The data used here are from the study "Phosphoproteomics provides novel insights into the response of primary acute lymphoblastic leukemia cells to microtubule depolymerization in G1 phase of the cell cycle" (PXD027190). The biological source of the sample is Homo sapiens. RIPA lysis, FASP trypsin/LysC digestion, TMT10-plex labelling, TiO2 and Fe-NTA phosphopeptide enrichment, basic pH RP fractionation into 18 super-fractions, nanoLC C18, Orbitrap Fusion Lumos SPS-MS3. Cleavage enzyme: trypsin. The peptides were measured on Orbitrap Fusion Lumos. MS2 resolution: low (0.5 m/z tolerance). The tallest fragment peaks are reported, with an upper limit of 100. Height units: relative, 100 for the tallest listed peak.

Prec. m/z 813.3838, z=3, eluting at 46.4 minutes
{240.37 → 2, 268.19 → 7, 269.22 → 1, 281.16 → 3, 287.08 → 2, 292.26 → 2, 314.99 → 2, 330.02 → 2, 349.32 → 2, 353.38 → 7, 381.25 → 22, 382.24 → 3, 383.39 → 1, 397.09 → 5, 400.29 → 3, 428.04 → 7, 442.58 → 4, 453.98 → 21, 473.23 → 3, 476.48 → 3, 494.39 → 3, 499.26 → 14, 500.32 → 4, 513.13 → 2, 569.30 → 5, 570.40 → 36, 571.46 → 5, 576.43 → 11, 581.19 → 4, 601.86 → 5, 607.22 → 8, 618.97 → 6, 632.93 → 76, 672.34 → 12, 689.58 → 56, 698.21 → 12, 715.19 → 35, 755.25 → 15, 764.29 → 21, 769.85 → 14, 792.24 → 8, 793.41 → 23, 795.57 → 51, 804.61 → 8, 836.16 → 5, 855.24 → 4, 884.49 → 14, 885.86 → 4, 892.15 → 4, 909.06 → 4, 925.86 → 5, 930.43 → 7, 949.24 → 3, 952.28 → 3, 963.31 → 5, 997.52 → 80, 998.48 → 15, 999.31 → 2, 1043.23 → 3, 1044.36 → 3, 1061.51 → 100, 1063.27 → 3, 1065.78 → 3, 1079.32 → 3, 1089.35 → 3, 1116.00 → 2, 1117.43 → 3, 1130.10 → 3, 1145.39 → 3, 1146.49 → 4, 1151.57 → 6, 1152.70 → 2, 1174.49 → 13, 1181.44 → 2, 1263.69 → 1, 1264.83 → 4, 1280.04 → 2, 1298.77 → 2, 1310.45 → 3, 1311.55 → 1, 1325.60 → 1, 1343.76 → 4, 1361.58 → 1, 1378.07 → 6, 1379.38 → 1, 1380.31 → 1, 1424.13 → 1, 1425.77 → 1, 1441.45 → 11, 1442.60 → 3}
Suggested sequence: [TMT6plex]-GLGLPGC[Carbamidomethyl]IPGLLPENS[Phospho]M[Oxidation]DC[Carbamidomethyl]I (high)
Precursor mass error: +0.0 ppm
Bond coverage: 8 of 19
Ions assigned: 287.08 -> b1, 400.29 -> b2, 499.26 -> b8(2+), 570.40 -> b4, 571.46 -> b4 M+1, 576.43 -> b10(2+), 632.93 -> b11(2+), 689.58 -> b12(2+), 793.41 -> b14-H2O(2+), 884.49 -> b7, 963.31 -> y8-H3PO4, 997.52 -> b8, 998.48 -> b8 M+1, 1044.36 -> y8-NH3, 1061.51 -> y8, 1151.57 -> b10, 1152.70 -> b10 M+1, 1174.49 -> y9, 1264.83 -> b11, 1343.76 -> y12-H3PO4, 1441.45 -> y12, 1442.60 -> y12 M+1